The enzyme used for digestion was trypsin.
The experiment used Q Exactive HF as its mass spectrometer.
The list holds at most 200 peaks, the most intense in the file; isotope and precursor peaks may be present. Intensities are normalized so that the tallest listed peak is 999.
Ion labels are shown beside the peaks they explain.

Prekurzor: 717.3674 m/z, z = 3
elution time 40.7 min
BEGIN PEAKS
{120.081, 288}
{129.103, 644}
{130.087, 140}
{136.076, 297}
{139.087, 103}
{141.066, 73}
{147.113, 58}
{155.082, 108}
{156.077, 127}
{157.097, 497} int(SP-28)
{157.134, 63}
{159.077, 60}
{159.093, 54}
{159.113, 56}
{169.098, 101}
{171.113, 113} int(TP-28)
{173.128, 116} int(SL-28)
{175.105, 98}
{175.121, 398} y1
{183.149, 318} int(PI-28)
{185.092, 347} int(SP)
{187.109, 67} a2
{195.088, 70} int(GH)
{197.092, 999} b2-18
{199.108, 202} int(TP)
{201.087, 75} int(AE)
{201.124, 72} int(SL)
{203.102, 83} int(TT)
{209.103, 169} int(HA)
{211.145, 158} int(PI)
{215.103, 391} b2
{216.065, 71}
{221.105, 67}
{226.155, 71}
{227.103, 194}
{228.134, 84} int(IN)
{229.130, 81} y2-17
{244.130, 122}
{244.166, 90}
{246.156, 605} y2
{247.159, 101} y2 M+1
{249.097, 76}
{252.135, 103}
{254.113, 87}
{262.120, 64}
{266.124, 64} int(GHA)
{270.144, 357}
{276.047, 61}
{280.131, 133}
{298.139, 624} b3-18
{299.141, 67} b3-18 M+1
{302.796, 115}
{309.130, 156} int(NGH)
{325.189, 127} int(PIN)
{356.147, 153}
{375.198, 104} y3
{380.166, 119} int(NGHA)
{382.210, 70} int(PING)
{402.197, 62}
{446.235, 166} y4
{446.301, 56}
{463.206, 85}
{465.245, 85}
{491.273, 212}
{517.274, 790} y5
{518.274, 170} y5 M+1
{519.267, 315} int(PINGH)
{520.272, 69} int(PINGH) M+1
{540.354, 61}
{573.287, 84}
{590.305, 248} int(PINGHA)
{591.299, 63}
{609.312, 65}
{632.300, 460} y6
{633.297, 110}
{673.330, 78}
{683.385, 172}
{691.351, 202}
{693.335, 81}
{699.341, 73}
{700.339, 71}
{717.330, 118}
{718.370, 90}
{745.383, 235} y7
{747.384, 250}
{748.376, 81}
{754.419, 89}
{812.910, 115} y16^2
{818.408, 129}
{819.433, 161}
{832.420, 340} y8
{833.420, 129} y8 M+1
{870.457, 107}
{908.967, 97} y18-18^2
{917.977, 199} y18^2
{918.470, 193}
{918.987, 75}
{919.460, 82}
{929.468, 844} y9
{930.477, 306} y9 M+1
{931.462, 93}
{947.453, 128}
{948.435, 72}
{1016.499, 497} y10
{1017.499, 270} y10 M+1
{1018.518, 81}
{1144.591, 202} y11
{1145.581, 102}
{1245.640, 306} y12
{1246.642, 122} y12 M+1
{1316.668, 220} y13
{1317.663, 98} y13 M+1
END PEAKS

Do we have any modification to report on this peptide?
Yes. The peptide carries the following: acetylation on the N-terminus.

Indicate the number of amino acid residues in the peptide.
Its length is 21 residues.

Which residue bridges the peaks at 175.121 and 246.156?
The distance between the peaks is 71.035, which fits the residue mass of alanine (A), 71.037.

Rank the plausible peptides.
(+42.01)-ATTPINGHATKSPSLDAAEAR (prob. 99%)

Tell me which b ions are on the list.
b2.